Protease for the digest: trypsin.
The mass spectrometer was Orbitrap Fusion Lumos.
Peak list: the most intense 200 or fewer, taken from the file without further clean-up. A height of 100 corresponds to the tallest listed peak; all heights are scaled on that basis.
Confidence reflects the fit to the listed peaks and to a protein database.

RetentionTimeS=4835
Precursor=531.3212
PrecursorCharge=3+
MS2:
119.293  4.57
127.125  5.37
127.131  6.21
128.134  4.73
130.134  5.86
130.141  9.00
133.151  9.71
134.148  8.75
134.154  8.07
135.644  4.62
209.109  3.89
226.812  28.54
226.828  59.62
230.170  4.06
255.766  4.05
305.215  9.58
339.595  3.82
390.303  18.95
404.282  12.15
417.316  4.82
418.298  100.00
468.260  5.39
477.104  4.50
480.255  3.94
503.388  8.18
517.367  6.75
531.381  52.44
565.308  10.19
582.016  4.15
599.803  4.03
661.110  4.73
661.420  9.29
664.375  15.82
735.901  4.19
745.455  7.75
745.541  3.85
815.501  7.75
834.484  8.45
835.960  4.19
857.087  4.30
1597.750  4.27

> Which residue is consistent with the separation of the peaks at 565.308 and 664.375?
The observed gap, 99.067, agrees with the residue mass of valine (V), 99.068.

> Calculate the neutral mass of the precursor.
1590.942 Da, obtained as 3 × (m/z − 1.00728).

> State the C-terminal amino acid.
Arginine (R).

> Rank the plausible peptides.
(tmtpro)-VLSGPGLVNLYR 0.99

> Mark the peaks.
y5 at 664.375, b1 at 404.282, y4 at 565.308, tag reporter at 133.151, cleaved tag at 305.215, b4 at 661.420, tag reporter at 130.141, tag reporter at 134.148, y7 at 834.484, tag reporter at 134.154, b6 at 815.501, b2 at 517.367, tag reporter at 127.131, tag reporter at 130.134, tag reporter at 127.125, tag reporter at 128.134